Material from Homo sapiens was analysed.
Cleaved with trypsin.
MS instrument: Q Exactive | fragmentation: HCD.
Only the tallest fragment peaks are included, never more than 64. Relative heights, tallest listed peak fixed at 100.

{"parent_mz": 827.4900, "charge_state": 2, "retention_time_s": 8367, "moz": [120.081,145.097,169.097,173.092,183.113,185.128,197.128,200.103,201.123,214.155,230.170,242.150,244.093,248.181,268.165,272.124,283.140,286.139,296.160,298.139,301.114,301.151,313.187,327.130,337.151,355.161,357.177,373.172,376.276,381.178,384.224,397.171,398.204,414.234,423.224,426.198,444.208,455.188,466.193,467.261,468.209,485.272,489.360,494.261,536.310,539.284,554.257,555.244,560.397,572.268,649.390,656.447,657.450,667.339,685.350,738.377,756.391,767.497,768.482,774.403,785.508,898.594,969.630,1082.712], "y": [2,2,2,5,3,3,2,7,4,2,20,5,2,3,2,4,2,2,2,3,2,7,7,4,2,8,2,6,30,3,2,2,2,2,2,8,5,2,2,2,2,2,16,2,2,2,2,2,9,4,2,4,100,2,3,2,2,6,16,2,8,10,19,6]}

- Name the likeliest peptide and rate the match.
  #1 GDVTAQIALQPALK(tmt)	0.99

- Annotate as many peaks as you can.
  internal TA-CO 145.10, internal PA 169.10, internal TA 173.09, internal VT-H2O 183.11, internal IA 185.13, internal AQ 200.10, internal VT 201.12, internal QI-CO 214.16, cleaved tag 230.17, internal QI 242.15, b3+ 272.12, internal TAQ-H2O 283.14, internal TAQ 301.15, internal AQI 313.19, b4-H2O+ 355.16, b4+ 373.17, y1+ 376.28, internal AQIA 384.22, internal TAQI 414.23, b5-H2O+ 426.20, b5+ 444.21, y2+ 489.36, b6-H2O+ 554.26, b6-NH3+ 555.24, y3+ 560.40, b6+ 572.27, y4+ 657.45, b7-H2O+ 667.34, b7+ 685.35, b8-H2O+ 738.38, b8+ 756.39, y5-NH3+ 768.48, y5+ 785.51, y6+ 898.59, y7+ 969.63, y8+ 1082.71

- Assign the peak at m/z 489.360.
  Ion y2+ is the peak at m/z 489.360: the last 2 residues (LK), charge 1+.

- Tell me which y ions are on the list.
  y1, y2, y3, y4, y5, y6, y7 and y8.